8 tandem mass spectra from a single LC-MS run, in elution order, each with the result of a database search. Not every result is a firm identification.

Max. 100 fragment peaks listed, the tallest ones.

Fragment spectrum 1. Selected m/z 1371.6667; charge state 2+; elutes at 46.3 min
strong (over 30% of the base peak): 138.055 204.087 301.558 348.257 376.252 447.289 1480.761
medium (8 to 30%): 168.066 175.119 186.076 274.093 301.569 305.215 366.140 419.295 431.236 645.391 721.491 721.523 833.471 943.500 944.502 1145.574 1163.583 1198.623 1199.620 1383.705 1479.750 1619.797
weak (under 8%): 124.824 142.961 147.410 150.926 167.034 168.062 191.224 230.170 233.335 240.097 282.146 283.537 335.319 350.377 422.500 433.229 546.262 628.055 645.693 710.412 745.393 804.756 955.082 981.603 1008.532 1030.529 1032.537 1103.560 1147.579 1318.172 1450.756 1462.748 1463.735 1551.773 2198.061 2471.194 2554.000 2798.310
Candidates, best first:
1) (tmtpro)-AAPTTSSSSS(ph)PPSPASPTSLNQGAR selected as M+2: 0.45
2) (tmtpro)-AAPTTSS(ph)SSSPPSPASPTSLNQGAR selected as M+2: 0.20
3) (tmtpro)-AAPTTSSS(ph)SSPPSPASPTSLNQGAR selected as M+2: 0.15
4) (tmtpro)-AAPTTSSSS(ph)SPPSPASPTSLNQGAR selected as M+2: 0.10
Fragment annotation (top candidate):
m/z 175.119: y1
m/z 431.236: y4
m/z 745.393: y7
m/z 943.500: y9
m/z 1030.529: y10
m/z 1198.623: y12
m/z 1479.750: y15
m/z 376.252: b1
m/z 447.289: b2
m/z 645.391: b4
m/z 833.471: b6
m/z 1163.583: b10-H3PO4
m/z 348.257: a1
m/z 419.295: a2
m/z 282.146: int PPS
m/z 305.215: cleaved tag
m/z 944.502: y9 iso1
m/z 1199.620: y12 iso1
m/z 1480.761: y15 iso1

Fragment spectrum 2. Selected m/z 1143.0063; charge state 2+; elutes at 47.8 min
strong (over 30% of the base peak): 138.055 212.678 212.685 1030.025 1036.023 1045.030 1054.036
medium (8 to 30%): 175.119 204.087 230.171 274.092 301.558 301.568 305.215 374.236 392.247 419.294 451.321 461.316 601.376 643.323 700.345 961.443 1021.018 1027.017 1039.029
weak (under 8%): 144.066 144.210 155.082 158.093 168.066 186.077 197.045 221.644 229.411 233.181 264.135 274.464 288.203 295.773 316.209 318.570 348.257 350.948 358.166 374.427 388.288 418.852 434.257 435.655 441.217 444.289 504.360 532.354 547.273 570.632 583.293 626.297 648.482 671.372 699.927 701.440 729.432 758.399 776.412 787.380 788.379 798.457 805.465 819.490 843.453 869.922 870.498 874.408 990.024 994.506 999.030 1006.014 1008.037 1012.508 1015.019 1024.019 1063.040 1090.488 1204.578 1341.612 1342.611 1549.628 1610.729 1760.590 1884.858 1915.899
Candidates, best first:
1) [+304.2071]-RAS[+79.9663]QSS[+79.9663]LESSSGPPC[+58.0055]IR selected as M+1: 0.50
2) [+304.2071]-RAS[+79.9663]QS[+79.9663]SLESSSGPPC[+58.0055]IR selected as M+1: 0.30
3) [+304.2071]-RASQS[+79.9663]S[+79.9663]LESSSGPPC[+58.0055]IR selected as M+1: 0.05
Fragment annotation (top candidate):
m/z 175.119: y1
m/z 288.203: y2
m/z 643.323: y5
m/z 700.345: y6
m/z 787.380: y7
m/z 874.408: y8
m/z 961.443: y9
m/z 1090.488: y10
m/z 461.316: b1
m/z 532.354: b2
m/z 158.093: y1-NH3
m/z 626.297: y5-NH3
m/z 601.376: b3-H3PO4
m/z 729.432: b4-H3PO4
m/z 504.360: a2
m/z 305.215: cleaved tag
m/z 788.379: y7 iso1

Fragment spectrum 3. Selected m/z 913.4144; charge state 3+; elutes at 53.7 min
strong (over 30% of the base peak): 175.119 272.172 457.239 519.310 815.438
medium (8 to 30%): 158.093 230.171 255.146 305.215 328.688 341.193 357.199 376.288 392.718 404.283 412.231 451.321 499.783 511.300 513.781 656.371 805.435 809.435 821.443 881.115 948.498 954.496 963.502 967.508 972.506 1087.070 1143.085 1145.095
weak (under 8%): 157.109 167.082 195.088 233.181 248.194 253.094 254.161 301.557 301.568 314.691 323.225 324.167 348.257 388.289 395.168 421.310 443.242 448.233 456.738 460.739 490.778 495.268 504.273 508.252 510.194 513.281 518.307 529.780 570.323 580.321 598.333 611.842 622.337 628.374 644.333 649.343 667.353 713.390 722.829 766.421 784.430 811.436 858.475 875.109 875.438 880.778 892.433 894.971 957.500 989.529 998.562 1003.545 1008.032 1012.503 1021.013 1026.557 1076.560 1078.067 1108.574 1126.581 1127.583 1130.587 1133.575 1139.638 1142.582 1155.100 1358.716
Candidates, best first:
1) (tmtpro)-VDHGAEIIT(ph)QS(ph)PSRSSVAS(ph)PR: 0.65
2) (tmtpro)-VDHGAEIIT(ph)QSPSRS(ph)SVAS(ph)PR: 0.10
3) (tmtpro)-VDHGAEIIT(ph)QSPS(ph)RSSVAS(ph)PR: 0.10
Fragment annotation (top candidate):
m/z 175.119: y1
m/z 272.172: y2
m/z 404.283: b1
m/z 519.310: b2
m/z 656.371: b3
m/z 328.688: b3^2
m/z 713.390: b4
m/z 357.199: b4^2
m/z 784.430: b5
m/z 392.718: b5^2
m/z 457.239: b6^2
m/z 1026.557: b7
m/z 513.781: b7^2
m/z 1139.638: b8
m/z 570.323: b8^2
m/z 157.109: y1-H2O
m/z 158.093: y1-NH3
m/z 254.161: y2-H2O
m/z 255.146: y2-NH3
m/z 341.193: y3-H3PO4
m/z 412.231: y4-H3PO4
m/z 511.300: y5-H3PO4
m/z 598.333: y6-H3PO4
m/z 513.281: y10-H3PO4^2
m/z 766.421: b5-H2O
m/z 448.233: b6-H2O^2
m/z 611.842: b9-H3PO4^2
m/z 376.288: a1
m/z 628.374: a3
m/z 998.562: a7
m/z 195.088: int HG
m/z 253.094: int DH
m/z 395.168: int HGAE
m/z 305.215: cleaved tag

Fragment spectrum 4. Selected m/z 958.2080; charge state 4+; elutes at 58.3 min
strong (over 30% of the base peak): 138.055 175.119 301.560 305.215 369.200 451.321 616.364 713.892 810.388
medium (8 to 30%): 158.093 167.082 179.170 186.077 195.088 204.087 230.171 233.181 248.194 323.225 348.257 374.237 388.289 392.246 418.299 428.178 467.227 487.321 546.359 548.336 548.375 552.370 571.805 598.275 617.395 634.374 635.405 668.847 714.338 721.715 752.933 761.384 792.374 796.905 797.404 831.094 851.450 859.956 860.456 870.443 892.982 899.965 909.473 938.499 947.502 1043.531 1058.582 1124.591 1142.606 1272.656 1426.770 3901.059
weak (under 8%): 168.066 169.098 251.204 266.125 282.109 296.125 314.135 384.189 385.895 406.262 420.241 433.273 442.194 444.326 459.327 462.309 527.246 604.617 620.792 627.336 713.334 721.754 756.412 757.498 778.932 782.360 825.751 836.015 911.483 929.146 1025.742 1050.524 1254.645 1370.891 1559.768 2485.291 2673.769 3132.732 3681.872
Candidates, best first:
1) (tmtpro)-S(ph)LEPSENVHGAGGAFPASQT(ph)PSK(tmtpro)PASADGHR selected as M+2: 0.70
2) (tmtpro)-S(ph)LEPSENVHGAGGAFPAS(ph)QTPSK(tmtpro)PASADGHR selected as M+2: 0.15
Fragment annotation (top candidate):
m/z 175.119: y1
m/z 369.200: y3
m/z 713.334: y7
m/z 810.388: y8
m/z 1426.770: y11
m/z 713.892: y11^2
m/z 714.338: b3
m/z 158.093: y1-NH3
m/z 792.374: y8-H2O
m/z 487.321: b2-H3PO4
m/z 616.364: b3-H3PO4
m/z 1043.531: b7-H3PO4
m/z 1142.606: b8-H3PO4
m/z 668.847: b10-H3PO4^2
m/z 761.384: b13-H3PO4^2
m/z 796.905: b14-H3PO4^2
m/z 870.443: b15-H3PO4^2
m/z 266.125: int HGA
m/z 296.125: int EPS-H2O
m/z 314.135: int EPS
m/z 384.189: int PASQ
m/z 428.178: int PSEN
m/z 442.194: int PASAD
m/z 527.246: int PSENV
m/z 617.395: int PSK(tmtpro)
m/z 305.215: cleaved tag
m/z 797.404: b14-H3PO4^2 iso1

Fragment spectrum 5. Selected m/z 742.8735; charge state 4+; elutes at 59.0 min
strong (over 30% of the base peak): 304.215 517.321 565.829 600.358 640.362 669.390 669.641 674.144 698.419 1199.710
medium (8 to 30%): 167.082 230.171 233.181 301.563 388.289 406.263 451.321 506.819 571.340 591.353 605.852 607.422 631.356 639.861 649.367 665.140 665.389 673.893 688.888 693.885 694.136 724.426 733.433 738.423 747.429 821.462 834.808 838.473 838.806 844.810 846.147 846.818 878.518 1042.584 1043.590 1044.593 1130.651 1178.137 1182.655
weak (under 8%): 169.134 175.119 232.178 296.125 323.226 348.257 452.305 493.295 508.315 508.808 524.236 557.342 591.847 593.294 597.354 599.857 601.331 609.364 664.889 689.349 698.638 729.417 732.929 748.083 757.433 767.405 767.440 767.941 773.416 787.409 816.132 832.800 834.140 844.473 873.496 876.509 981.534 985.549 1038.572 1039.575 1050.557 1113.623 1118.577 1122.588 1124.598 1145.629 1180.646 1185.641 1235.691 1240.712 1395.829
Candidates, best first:
1) (tmtpro)-TSSK(tmtpro)ES(ph)S(ph)PVPS(ph)PTLDRK(tmtpro): 0.95
Fragment annotation:
m/z 451.321: y1
m/z 607.422: y2
m/z 304.215: y2^2
m/z 517.321: y6^2
m/z 406.263: b1
m/z 493.295: b2
m/z 506.819: b4^2
m/z 571.340: b5^2
m/z 508.315: y6-H2O^2
m/z 508.808: y6-NH3^2
m/z 1199.710: y8-H3PO4
m/z 600.358: y8-H3PO4^2
m/z 1395.829: y10-H3PO4
m/z 698.419: y10-H3PO4^2
m/z 605.852: b6-H3PO4^2
m/z 689.349: b7-H3PO4^2
m/z 787.409: b9-H3PO4^2

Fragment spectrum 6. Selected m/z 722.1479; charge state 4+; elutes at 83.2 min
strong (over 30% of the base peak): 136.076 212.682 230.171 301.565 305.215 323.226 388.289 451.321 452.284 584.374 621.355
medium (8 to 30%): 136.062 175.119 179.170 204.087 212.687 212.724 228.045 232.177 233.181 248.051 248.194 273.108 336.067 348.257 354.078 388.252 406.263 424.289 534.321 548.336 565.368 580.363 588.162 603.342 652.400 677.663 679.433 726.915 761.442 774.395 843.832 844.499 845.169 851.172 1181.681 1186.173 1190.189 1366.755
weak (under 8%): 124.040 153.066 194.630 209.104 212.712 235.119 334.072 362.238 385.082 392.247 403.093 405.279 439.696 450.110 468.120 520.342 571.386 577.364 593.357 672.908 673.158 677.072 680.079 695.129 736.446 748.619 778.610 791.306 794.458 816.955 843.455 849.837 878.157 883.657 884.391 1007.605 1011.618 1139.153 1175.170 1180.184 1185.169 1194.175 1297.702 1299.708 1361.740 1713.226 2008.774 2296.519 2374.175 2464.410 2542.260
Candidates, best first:
1) (tmtpro)-FISK(tmtpro)T(ph)PS(ph)K(tmtpro)EDVEK(tmtpro) selected as M+1: 0.98
Fragment annotation:
m/z 451.321: y1
m/z 580.363: y2
m/z 679.433: y3
m/z 794.458: y4
m/z 452.284: b1
m/z 565.368: b2
m/z 652.400: b3
m/z 761.442: y8-H3PO4^2
m/z 584.374: b5-H3PO4^2
m/z 424.289: a1
m/z 305.215: cleaved tag

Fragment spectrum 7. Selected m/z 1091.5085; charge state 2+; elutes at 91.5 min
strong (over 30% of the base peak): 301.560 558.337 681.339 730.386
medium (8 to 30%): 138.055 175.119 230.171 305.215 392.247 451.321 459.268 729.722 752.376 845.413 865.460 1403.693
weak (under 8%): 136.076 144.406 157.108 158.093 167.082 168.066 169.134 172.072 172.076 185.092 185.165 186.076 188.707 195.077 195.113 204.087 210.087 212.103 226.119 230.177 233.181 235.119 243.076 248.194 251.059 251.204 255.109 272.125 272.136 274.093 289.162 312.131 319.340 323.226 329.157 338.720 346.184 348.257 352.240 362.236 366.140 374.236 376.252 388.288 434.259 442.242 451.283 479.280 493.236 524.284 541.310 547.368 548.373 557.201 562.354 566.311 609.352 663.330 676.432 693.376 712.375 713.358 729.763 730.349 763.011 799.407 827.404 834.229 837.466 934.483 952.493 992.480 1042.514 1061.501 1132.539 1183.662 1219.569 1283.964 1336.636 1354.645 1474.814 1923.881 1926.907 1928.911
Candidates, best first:
1) (tmtpro)-SSSDALSAS(ph)FN(deam)GDVLGNR: 0.90
Fragment annotation:
m/z 175.119: y1
m/z 289.162: y2
m/z 346.184: y3
m/z 459.268: y4
m/z 558.337: y5
m/z 730.386: y7
m/z 845.413: y8
m/z 992.480: y9
m/z 392.247: b1
m/z 479.280: b2
m/z 566.311: b3
m/z 681.339: b4
m/z 752.376: b5
m/z 865.460: b6
m/z 952.493: b7
m/z 157.108: y1-H2O
m/z 158.093: y1-NH3
m/z 272.136: y2-NH3
m/z 329.157: y3-NH3
m/z 442.242: y4-NH3
m/z 541.310: y5-NH3
m/z 712.375: y7-H2O
m/z 713.358: y7-NH3
m/z 827.404: y8-H2O
m/z 1061.501: y10-H3PO4
m/z 1132.539: y11-H3PO4
m/z 1219.569: y12-H3PO4
m/z 1403.693: y14-H3PO4
m/z 663.330: b4-H2O
m/z 934.483: b7-H2O
m/z 1354.645: b11-H3PO4
m/z 451.283: a2
m/z 837.466: a6
m/z 1042.514: prec-H3PO4^2
m/z 172.072: int GN
m/z 272.125: int GDV
m/z 305.215: cleaved tag

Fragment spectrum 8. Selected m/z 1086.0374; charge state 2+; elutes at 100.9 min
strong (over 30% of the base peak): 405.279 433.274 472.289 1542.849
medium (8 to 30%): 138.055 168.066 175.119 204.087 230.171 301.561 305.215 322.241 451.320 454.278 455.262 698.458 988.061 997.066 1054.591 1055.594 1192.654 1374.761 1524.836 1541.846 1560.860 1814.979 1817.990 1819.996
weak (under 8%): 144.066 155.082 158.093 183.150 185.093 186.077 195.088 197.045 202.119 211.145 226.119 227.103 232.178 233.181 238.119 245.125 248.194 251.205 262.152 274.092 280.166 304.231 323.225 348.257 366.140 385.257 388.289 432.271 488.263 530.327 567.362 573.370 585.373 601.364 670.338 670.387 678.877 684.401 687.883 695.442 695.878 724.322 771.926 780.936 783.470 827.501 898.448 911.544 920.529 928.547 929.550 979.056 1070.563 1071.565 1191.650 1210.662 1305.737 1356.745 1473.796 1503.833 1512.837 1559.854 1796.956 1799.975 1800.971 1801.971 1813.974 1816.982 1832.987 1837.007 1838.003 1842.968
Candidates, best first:
1) (tmtpro)-QPAS(ph)LHGS(ph)TELLPLSR selected as M+1: 0.95
Fragment annotation:
m/z 175.119: y1
m/z 262.152: y2
m/z 472.289: y4
m/z 585.373: y5
m/z 698.458: y6
m/z 827.501: y7
m/z 928.547: y8
m/z 433.274: b1
m/z 530.327: b2
m/z 601.364: b3
m/z 158.093: y1-NH3
m/z 245.125: y2-NH3
m/z 454.278: y4-H2O
m/z 455.262: y4-NH3
m/z 567.362: y5-H2O
m/z 1054.591: y10-H3PO4
m/z 1191.650: y11-H3PO4
m/z 670.387: b4-H3PO4
m/z 783.470: b5-H3PO4
m/z 920.529: b6-H3PO4
m/z 405.279: a1
m/z 573.370: a3
m/z 305.215: cleaved tag
m/z 929.550: y8 iso1
m/z 1055.594: y10-H3PO4 iso1
m/z 1192.654: y11-H3PO4 iso1

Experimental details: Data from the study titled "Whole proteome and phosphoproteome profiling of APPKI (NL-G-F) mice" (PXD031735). Sample origin: Mus musculus. Proteins were digested with trypsin. MS/MS on Q Exactive HF, fragmentation by HCD.